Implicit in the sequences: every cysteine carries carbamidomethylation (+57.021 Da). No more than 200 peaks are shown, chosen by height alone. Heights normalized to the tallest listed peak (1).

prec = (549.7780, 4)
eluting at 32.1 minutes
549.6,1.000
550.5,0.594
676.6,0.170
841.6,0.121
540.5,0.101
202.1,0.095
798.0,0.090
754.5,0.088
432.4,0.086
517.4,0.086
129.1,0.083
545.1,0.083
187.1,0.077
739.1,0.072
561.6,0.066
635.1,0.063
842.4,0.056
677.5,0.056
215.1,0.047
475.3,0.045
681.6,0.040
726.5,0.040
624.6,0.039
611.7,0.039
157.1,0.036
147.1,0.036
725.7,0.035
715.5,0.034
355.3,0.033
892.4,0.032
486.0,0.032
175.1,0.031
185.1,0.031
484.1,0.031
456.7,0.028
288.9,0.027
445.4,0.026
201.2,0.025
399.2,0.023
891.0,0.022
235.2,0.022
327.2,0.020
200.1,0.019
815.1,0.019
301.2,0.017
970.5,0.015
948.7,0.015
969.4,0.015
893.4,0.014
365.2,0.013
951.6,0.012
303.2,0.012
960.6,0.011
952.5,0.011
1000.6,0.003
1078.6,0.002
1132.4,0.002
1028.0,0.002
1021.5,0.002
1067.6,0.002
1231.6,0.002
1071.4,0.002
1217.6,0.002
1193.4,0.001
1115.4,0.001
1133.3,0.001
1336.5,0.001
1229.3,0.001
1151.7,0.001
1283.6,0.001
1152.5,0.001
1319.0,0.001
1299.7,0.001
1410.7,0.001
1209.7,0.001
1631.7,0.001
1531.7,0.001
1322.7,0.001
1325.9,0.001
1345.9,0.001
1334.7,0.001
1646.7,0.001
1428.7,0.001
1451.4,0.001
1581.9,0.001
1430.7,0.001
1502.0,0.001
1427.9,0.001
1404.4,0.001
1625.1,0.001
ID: SNVDVSSGVEDEDPKRPLPR
Assignment confidence: firm
PTMs: none
Formula: C91H150N28O35
Calculated monoisotopic mass: 2195.0818 Da
Matched intensity: 27%
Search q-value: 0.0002
Species: Mus musculus
Measured neutral mass: 2195.083 Da
Order taken from the database: S1-N2, E12-D13, P14-P19
Peaks accounted for: 676.6 [y11^2], 841.6 [y15^2], 202.1 [b2], 798.0 [y14^2], 754.5 [y13^2], 432.4 [y7^2], 545.1 [b11^2], 561.6 [y15^3], 611.7 [y10^2], 157.1 [y1-18], 725.7 [y12^2], 175.1 [y1], 185.1 [b2-17], 399.2 [b4-17], 891.0 [y16^2], 301.2 [b3], 948.7 [y17^2], 960.6 [y8-18]

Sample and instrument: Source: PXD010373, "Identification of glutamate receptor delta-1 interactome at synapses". Sample: Mus musculus. Cleavage enzyme: trypsin. The instrument in this experiment was Orbitrap Fusion Lumos; ions were fragmented by HCD. Low-resolution MS/MS; allow 0.5 m/z on fragment masses.